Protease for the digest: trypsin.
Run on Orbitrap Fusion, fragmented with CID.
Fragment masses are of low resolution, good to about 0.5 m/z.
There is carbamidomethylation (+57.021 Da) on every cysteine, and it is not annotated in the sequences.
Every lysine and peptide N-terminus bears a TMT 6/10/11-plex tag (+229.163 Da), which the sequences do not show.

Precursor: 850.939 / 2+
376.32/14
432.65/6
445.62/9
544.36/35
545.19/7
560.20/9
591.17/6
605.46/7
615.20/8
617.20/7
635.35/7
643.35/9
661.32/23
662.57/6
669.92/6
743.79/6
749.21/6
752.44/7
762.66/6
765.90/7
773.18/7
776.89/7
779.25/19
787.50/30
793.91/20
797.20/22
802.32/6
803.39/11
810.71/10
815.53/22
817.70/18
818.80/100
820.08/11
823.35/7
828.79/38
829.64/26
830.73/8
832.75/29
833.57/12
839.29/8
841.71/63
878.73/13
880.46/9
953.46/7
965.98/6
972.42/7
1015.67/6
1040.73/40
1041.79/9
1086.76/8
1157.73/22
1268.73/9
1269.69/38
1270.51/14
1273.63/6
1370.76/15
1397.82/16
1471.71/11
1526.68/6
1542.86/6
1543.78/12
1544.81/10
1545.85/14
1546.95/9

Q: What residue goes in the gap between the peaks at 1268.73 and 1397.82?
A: Gap of 129.09 observed, consistent with residue mass 129.04 for glutamate (E).

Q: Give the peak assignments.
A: y(5) 605.46, y(6) 752.44, y(7) 823.35, y(11) 1269.69, y(11)^2 635.35, y(12) 1370.76, b(10) 1268.73, b(11) 1397.82, precursor-H2O^2 841.71, y(11) isotope 1270.51

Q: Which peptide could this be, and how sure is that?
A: TTPSYVAFTAEER
Confidence: 0.99
Runners-up: none in contention

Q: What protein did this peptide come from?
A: Uncharacterized protein (PAPYR_829, A0ABQ8UW42), residues 721 to 733.